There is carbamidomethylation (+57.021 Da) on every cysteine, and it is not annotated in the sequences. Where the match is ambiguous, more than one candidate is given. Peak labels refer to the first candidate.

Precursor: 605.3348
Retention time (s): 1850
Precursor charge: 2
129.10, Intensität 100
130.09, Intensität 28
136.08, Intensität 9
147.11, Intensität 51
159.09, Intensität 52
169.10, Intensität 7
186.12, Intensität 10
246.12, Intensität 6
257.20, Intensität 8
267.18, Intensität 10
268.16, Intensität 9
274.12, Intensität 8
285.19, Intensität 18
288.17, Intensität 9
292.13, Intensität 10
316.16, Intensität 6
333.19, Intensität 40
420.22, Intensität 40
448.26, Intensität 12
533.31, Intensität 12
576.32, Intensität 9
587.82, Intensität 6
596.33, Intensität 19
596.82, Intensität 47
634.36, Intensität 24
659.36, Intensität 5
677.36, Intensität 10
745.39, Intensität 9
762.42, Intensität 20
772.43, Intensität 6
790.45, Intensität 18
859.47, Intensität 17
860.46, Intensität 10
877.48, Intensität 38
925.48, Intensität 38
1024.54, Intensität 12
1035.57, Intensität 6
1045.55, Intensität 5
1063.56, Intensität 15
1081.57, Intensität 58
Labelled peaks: y1 +K at 147.11, y2 +W at 333.19, y3 +S at 420.22, y4 +L at 533.31, y5 +T at 634.36, y6 +Q at 762.42, y7 +Y at 925.48, y8 +V at 1024.54, y9 +G at 1081.57, b2 +KG at 186.12, b3 +V at 285.19, b4 +Y at 448.26, b5 +Q at 576.32, b6 +T at 677.36, b7 +L at 790.45, b8 +S at 877.48, b9 +W at 1063.56, y1-H2O at 129.10, y1-NH3 at 130.09, y2-NH3 at 316.16, y6-NH3 at 745.39, b2-NH3 at 169.10, b3-H2O at 267.18, b3-NH3 at 268.16, b7-H2O at 772.43, b8-H2O at 859.47, b8-NH3 at 860.46, b9-H2O at 1045.55, a3 at 257.20, a9 at 1035.57, prec-H2O++ at 596.33, prec-NH3++ at 596.82, int. SW-CO at 246.12, int. SW at 274.12, int. YQ at 292.13, Imm-Y at 136.08, Imm-W at 159.09
Leading candidate: KGVYQTLSWK 0.99
Elemental formula: C57H88N14O15 | Monoisotopic mass: 1208.6554 Da | Precursor error: -0.3 ppm | Explained intensity: 98% | Residues the ladder does not order: none

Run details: Sample conditions: run type: standard. The data were collected using HCD fragmentation. Origin: chemical peptide synthesis.